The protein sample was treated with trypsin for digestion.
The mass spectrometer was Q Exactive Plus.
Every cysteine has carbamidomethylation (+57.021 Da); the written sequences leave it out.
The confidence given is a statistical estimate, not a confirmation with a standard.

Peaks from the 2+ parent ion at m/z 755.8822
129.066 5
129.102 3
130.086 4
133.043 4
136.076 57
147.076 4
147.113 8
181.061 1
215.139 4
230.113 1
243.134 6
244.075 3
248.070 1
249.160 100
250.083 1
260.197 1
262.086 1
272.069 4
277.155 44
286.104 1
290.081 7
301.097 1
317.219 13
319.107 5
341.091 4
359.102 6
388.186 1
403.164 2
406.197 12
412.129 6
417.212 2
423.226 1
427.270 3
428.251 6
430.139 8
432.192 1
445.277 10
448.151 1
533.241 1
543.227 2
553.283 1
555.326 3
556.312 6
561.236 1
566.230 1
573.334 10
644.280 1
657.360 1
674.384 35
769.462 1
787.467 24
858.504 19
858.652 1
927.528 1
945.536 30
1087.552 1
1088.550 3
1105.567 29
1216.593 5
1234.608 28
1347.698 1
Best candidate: YLECSALTQQGLK
P(correct): 0.99
Molecular formula: C65H107N17O22S
Calculated mass: 1509.7497 Da
Precursor neutral mass: 1509.750 Da
Fragment annotation: 129.102 y1-18, 130.086 y1-17, 133.043 imm. C(cam), 136.076 imm. Y, 147.113 y1, 215.139 int LT, 230.113 int TQ, 243.134 int LE, 248.070 int CS, 249.160 a2, 260.197 y2, 262.086 int EC-28, 272.069 int EC-18, 277.155 b2, 290.081 int EC, 301.097 int CSA-18, 317.219 y3, 319.107 int CSA, 388.186 b3-18, 403.164 int LEC, 406.197 b3, 427.270 y4-18, 428.251 y4-17, 432.192 int CSAL, 445.277 y4, 448.151 int ECSA, 553.283 y10^2, 556.312 y5-17, 566.230 b4, 573.334 y5, 657.360 y6-17, 674.384 y6, 769.462 y7-18, 787.467 y7, 858.504 y8, 927.528 y9-18, 945.536 y9, 1087.552 y10-18, 1088.550 y10-17, 1105.567 y10, 1216.593 y11-18, 1234.608 y11, 1347.698 y12